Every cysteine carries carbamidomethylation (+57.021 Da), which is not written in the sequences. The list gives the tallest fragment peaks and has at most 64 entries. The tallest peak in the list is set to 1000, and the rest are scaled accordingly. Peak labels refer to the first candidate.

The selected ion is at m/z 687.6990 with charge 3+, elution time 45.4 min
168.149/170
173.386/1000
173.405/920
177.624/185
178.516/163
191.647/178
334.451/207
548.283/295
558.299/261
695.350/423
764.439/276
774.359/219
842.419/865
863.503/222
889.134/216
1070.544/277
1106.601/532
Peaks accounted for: {"y5": 548.283, "y6 +F": 695.350, "y7 +F": 842.419, "y9 +DI": 1070.544, "b6": 764.439, "b7 +V": 863.503, "b9 +QD": 1106.601}
Candidate: KLEFFVVQDIFFSNTAR [good]
Modified residues: none
Elemental formula: C98H145N23O26
Calculated mass: 2060.0731 Da
Matched intensity: 45%
Bonds covered: 7 of 16
Observed mass: 2060.075 Da
Order not fixed by the main ion series: K1-V6, S13-R17

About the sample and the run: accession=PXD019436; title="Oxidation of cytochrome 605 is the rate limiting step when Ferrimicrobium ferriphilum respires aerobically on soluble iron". The origin of the sample is Ferrimicrobium acidiphilum DSM 19497. For digestion, trypsin was used. Acquisition details: instrument Orbitrap Fusion, fragmentation HCD.